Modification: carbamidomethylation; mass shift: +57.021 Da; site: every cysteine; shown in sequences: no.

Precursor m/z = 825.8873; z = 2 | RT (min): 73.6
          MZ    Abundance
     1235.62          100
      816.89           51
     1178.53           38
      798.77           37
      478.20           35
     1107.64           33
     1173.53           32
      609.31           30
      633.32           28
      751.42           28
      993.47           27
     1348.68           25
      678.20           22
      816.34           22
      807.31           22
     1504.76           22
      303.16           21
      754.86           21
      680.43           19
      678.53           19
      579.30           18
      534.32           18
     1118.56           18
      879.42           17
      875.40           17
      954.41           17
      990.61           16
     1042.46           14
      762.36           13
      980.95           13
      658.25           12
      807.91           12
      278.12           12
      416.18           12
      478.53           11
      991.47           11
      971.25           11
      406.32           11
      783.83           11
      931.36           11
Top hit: AACIGANNQAAMSLMK (0.99)
Monoisotopic mass: 1649.7688 Da; Precursor error: -5.3 ppm; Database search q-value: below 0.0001; Protein: Proteasome subunit alpha type (AB1Y20_010952, A0AB34IQR0); Measured neutral mass: 1649.760 Da; Order taken from the database: S13-L14
Interpreted peaks: 278.12 y2; 303.16 b3; 416.18 b4; 478.20 y4; 609.31 y5; 658.25 b7; 680.43 y6; 751.42 y7; 754.86 y14++; 816.89 precursor-H2O++; 879.42 y8; 954.41 b10-NH3; 993.47 y9; 1042.46 b11; 1107.64 y10; 1173.53 b12; 1178.53 y11; 1235.62 y12; 1348.68 y13; 1504.76 b15

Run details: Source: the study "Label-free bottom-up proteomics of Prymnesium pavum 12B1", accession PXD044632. Source organism: Prymnesium parvum. Conditions of this sample: strain: 12B1; material: lyophilized cell pellet; extract: tryptic peptides (urea/SDS lysate). Protease for the digest: trypsin. The instrument was Orbitrap Fusion, and the fragmentation method was CID. Expect fragment mass errors of up to 0.5 m/z.